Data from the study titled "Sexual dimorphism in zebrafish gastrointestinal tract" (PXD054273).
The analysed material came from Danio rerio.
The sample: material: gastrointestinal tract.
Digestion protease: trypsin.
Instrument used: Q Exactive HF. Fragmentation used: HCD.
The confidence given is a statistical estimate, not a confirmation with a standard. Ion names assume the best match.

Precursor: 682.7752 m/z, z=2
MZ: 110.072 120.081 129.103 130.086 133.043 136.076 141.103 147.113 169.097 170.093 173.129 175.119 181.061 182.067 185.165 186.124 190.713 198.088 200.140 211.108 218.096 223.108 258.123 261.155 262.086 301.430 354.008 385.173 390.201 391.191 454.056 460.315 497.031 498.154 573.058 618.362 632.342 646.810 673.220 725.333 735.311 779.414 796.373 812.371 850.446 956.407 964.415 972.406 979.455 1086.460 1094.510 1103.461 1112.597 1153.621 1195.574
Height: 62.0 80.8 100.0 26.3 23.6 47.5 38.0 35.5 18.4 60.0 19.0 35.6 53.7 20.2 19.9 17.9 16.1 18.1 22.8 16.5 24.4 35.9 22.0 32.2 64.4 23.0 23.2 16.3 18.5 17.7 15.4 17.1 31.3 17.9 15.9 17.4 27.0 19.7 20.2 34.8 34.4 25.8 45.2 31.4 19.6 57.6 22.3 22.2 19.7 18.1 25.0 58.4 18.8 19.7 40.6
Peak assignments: 129.10 is y1-H2O; 120.08 is immonium F; 262.09 is b2; 1103.46 is y10; 956.41 is y9; 796.37 is y8; 147.11 is y1; 725.33 is y7; 261.16 is y3; 130.09 is y1-NH3; 133.04 is immonium C(cam); 390.20 is y4; 198.09 is b2-CH4SO; 186.12 is y2-H2O
First choice: NM[+15.9949]FC[+57.0215]AGFMEGGK
Match confidence: 0.99
Modifications: oxidation on M2 and carbamidomethylation on C4; Formula: C57H85N15O18S3; Mass error: -0.0 ppm; Measured neutral mass: 1363.536 Da; Residues the ladder does not order: N1-M2, G6-M8